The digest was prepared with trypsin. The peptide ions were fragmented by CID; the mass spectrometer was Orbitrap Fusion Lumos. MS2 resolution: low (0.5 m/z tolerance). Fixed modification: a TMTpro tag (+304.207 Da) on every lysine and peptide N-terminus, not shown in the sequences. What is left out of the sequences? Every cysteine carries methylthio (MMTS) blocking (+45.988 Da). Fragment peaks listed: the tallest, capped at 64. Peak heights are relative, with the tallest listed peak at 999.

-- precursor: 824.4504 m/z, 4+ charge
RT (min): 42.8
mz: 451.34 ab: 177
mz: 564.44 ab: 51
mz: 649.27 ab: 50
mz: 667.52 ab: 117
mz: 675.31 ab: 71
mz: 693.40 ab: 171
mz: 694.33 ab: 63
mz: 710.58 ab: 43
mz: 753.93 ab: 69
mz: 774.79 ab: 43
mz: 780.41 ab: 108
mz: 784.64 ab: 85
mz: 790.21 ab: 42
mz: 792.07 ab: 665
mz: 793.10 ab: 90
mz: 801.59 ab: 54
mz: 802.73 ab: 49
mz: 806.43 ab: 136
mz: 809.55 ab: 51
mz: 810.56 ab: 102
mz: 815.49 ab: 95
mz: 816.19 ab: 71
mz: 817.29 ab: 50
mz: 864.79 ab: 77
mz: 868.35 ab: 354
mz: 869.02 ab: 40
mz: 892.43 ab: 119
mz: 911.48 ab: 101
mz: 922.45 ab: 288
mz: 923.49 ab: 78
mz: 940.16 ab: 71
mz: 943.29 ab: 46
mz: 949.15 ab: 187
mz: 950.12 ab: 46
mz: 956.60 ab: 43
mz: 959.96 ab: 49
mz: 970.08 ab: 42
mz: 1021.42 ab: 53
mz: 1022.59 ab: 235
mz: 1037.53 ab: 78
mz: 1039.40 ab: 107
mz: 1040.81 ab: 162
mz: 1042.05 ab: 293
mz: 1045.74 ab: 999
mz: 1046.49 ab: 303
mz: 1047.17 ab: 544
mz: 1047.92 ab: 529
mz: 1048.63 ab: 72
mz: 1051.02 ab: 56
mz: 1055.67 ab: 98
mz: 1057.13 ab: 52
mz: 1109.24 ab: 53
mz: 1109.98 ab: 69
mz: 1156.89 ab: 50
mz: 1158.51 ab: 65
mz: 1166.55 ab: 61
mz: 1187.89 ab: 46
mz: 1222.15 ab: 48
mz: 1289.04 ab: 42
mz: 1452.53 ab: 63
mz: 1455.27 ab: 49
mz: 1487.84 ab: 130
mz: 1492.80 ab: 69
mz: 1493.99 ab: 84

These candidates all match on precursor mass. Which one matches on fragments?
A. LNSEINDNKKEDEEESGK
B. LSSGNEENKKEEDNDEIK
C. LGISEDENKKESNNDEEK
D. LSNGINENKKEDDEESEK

B
Number of matched b and y ions: 7 for A, 19 for B, 6 for C and 7 for D.

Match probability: 99%
Fragment matches: y1 = 451.34; b4 = 649.27; b10^3 = 667.52; y3-H2O = 675.31; y3 = 693.40; y3+i = 694.33; b9^2 = 784.64; b13^3 = 792.07; b15^3 = 868.35; b6 = 892.43; b16^3 = 911.48; y5 = 922.45; y5+i = 923.49; b17^3 = 949.15; b7 = 1021.42; y6 = 1037.53; y7 = 1166.55